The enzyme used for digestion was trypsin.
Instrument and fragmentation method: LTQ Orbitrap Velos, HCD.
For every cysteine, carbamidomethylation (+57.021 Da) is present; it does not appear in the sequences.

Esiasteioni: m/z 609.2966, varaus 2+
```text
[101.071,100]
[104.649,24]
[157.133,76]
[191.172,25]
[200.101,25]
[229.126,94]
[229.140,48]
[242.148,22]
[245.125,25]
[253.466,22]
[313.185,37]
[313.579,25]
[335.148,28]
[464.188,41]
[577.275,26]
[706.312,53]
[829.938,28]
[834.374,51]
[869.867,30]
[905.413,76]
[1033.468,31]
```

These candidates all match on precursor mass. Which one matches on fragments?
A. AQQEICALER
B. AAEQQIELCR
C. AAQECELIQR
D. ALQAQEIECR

Final answer: D, ALQAQEIECR. How many b and y ions does each candidate match? 1 for A, 2 for B, 0 for C and 8 for D.

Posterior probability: 0.90
Assignments: [(101.071, "Q immonium"), (157.133, "a_2"), (200.101, "internal-QA"), (242.148, "internal-LQ"), (313.185, "b_3"), (335.148, "y_2"), (464.188, "y_3"), (577.275, "y_4"), (706.312, "y_5"), (834.374, "y_6"), (905.413, "y_7"), (1033.468, "y_8")]